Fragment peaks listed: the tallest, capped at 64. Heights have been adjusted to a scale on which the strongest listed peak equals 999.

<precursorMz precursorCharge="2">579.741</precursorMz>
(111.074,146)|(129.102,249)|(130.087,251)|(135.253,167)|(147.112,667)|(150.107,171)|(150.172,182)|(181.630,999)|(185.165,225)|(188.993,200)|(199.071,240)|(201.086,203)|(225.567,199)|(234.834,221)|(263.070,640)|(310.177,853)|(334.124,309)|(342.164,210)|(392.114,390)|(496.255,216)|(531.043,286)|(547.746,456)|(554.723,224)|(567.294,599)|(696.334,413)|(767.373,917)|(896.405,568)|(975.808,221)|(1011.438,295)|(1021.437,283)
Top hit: M[+15.9949]DEAEAWYK - secure, 99%
Mods: oxidation on M1 | Theoretical neutral mass: 1157.4699 Da | Intensity explained: 63% | Observed mass: 1157.467 Da | Order not fixed by the main ion series: none
Peak identities:
147.112 y1+
310.177 y2+
496.255 y3+
567.294 y4+
696.334 y5+
767.373 y6+
896.405 y7+
1011.438 y8+
263.070 b2+
392.114 b3+
129.102 y1-H2O+
130.087 y1-NH3+
199.071 b2-CH4SO+
547.746 precursor-CH4SO++
201.086 EA internal

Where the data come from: Sample source (organism): Arabidopsis thaliana. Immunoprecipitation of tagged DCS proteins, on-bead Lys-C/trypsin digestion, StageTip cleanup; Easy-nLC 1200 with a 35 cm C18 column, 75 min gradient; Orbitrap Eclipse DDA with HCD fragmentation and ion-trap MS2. Recorded for this sample: genotype: DCS3 overexpression (HA tag); treatment: immunoprecipitation bait DCS3 (HA tag). Proteolytic enzyme: trypsin. Note that fragmentation was by HCD.